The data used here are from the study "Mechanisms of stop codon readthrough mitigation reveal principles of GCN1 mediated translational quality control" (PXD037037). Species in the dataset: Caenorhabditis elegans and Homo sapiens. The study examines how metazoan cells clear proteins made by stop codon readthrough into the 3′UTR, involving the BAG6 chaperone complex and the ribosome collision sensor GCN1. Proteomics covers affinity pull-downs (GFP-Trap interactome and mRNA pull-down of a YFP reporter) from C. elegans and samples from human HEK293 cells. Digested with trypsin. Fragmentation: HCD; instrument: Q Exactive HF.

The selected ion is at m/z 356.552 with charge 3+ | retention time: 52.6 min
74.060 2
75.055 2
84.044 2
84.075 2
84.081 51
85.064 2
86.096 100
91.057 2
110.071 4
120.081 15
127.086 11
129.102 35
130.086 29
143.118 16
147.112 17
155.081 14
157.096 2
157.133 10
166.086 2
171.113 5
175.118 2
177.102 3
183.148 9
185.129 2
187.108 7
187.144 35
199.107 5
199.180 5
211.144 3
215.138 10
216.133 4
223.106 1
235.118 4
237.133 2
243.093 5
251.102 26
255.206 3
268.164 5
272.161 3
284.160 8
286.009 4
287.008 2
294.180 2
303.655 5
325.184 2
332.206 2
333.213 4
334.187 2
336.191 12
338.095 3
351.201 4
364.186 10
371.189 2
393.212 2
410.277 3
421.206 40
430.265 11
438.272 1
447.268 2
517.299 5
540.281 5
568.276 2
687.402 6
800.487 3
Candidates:
1. IGPLGLSPK[Carboxymethyl]K | likely
Observed mass: 1066.634 Da
Fragment annotation:
- 147.112: y1
- 74.060: y1++
- 333.213: y2
- 430.265: y3
- 517.299: y4
- 687.402: y6
- 800.487: y7
- 171.113: b2
- 268.164: b3
- 438.272: b5
- 129.102: y1-H2O
- 130.086: y1-NH3
- 143.118: a2
- 410.277: a5
- 325.184: int. GPLG
- 84.081: immonium K-NH3
- 86.096: immonium L/I